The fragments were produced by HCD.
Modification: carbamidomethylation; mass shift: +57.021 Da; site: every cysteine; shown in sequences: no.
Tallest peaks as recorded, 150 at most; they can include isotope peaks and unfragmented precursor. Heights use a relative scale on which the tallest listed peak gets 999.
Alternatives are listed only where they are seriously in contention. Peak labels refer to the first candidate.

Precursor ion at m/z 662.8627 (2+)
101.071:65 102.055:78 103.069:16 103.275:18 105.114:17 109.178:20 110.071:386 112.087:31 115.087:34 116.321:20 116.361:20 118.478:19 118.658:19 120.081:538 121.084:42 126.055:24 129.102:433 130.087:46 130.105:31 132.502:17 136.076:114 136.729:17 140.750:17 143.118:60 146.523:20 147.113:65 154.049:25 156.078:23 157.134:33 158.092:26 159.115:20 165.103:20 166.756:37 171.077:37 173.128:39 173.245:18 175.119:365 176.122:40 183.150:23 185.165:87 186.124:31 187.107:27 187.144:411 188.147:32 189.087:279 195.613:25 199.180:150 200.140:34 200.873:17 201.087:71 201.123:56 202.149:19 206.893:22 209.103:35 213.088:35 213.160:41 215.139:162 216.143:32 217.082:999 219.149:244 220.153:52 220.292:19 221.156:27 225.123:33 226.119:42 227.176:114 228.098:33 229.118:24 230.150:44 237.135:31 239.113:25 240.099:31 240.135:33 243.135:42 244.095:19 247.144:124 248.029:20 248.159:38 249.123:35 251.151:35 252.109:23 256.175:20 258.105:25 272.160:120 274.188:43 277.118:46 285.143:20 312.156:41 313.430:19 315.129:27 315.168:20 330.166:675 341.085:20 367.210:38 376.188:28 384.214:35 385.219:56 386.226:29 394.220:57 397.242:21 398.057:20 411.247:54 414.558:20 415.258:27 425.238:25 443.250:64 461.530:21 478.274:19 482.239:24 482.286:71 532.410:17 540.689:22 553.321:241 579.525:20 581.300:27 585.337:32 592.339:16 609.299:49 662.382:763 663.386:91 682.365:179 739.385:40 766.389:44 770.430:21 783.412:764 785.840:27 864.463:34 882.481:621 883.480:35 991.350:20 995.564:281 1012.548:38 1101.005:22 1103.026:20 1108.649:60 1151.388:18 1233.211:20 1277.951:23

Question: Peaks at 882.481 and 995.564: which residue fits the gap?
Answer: Gap of 113.083 observed, consistent with residue mass 113.084 for leucine or isoleucine (L/I).

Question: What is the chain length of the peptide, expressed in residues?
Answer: It has 12 residues.

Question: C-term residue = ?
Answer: Arginine, i.e. R.

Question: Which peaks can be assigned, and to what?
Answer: y1 175.12 | y2 274.19 | y3 411.25 | y4 482.29 | y5 553.32 | y6 682.37 | y7 783.41 | y8 882.48 | y9 995.56 | y10 1108.65 | b2 217.08 | b3 330.17 | b4 443.25 | y1-NH3 158.09 | y2-H2O 256.18 | y3-NH3 394.22 | y7-NH3 766.39 | y8-H2O 864.46 | b3-H2O 312.16 | b4-H2O 425.24 | a2 189.09 | a4 415.26 | internal VT-CO 173.13 | internal LV-CO 185.17 | internal LL-CO 199.18 | internal EA 201.09 | internal VT 201.12 | internal AH 209.10 | internal LV 213.16 | internal EL-CO 215.14 | internal EL-H2O 225.12 | internal LL 227.18 | internal HV 237.14 | internal EL 243.14 | immonium E 102.06 | immonium H 110.07 | immonium R-NH3 112.09 | y1 13C 176.12 | internal EL-CO 13C 216.14 | y8 13C 883.48

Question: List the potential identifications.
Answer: SELLVTEAAHVR
Conf.: 0.99
Runners-up: none

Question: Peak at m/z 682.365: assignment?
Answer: Peak m/z 682.365 -> y6: the last 6 residues (EAAHVR), charge 1+.

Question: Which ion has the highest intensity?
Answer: Peak m/z 217.082 -> b2: the first 2 residues (SE), charge 1+.